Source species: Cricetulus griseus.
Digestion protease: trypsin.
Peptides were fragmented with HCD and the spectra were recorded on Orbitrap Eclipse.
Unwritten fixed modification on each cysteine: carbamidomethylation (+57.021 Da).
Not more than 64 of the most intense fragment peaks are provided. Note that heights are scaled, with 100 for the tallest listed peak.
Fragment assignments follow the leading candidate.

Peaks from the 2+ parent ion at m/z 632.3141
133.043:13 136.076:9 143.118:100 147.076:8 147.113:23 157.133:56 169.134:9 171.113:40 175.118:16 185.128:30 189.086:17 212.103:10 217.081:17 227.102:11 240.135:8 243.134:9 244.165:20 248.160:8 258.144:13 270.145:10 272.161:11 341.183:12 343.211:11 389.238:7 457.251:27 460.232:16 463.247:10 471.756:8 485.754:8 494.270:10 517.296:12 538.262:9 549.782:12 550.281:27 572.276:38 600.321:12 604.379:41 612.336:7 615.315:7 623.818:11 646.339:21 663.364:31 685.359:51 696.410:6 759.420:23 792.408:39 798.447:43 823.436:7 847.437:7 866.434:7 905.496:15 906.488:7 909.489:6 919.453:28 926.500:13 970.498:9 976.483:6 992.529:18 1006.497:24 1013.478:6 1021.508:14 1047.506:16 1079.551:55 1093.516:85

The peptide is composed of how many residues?
Peptide length = 11 residues.

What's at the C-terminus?
Lysine, written K.

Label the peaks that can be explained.
147.113 y1 +K
389.238 y3 +LE
517.296 y4 +Q
646.339 y5 +E
759.420 y6 +L
919.453 y7 +C
460.232 y7 2+
1093.516 y9 +SS
171.113 b2 +AV
258.144 b3 +S
538.262 y9-H2O 2+
240.135 b3-H2O
143.118 a2
133.043 immonium C(cam)

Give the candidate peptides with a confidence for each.
AVSSCLEQLEK
Match confidence: 99%
Looks chimeric with: ALSSLELSSGATK (2+, m/z 632.34): b2 185.128, y2 248.160, b3 272.161, y5 463.247, y6 550.281, y7 663.364, y8 792.408, y9 905.496, y10 992.529, y11 1079.551